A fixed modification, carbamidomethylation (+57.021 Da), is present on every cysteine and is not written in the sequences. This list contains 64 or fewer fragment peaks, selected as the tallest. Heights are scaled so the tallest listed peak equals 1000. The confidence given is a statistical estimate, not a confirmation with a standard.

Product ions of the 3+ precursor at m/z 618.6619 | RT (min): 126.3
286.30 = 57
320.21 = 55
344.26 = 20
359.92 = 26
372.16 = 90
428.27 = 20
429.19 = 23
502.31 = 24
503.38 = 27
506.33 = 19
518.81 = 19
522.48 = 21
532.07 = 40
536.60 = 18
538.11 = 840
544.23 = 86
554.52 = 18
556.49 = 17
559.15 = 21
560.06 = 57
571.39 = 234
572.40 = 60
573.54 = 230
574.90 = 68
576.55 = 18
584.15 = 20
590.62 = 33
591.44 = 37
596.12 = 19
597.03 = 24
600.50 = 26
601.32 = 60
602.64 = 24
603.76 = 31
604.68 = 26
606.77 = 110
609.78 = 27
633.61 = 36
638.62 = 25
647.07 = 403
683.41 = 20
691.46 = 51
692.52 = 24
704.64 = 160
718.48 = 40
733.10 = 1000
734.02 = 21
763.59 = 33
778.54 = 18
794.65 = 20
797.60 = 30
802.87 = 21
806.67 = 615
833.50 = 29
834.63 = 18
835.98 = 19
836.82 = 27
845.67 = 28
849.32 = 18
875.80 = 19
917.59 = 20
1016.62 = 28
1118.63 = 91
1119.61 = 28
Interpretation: ELFGDFPSKDFPLLTK
Match confidence: confident
Runners-up: none in contention
PTMs: none | Cleavages seen: 8 of 15 | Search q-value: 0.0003 | From protein: Mannose-6-phosphate isomerase (manA1, A0A0H3K9U0) | Location: 66-81
Identified fragments: b3-H2O at 372.16, b4-H2O at 429.19, y14^3 at 538.11, b5-H2O at 544.23, y5 at 571.39, y5+i at 572.40, y10^2 at 573.54, y11^2 at 647.07, y12^2 at 704.64, y6 at 718.48, y13^2 at 733.10, y14^2 at 806.67, y7 at 833.50, y7+i at 834.63, b10-H2O at 1118.63, b10-H2O+i at 1119.61

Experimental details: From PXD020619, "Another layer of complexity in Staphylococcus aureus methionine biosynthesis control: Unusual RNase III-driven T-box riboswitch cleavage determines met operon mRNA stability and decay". Taxonomy: Staphylococcus aureus subsp. aureus str. Newman. The sample: strain: Newman; material: cells; medium: chemically defined medium without methionine; treatment: methionine addition after methionine deprivation; dose: 10 mM methionine; time: 240 min after methionine addition; method: Orbitrap Elite, label-free. The proteins underwent trypsin digestion. These are CID spectra. Fragment tolerance: 0.5 m/z.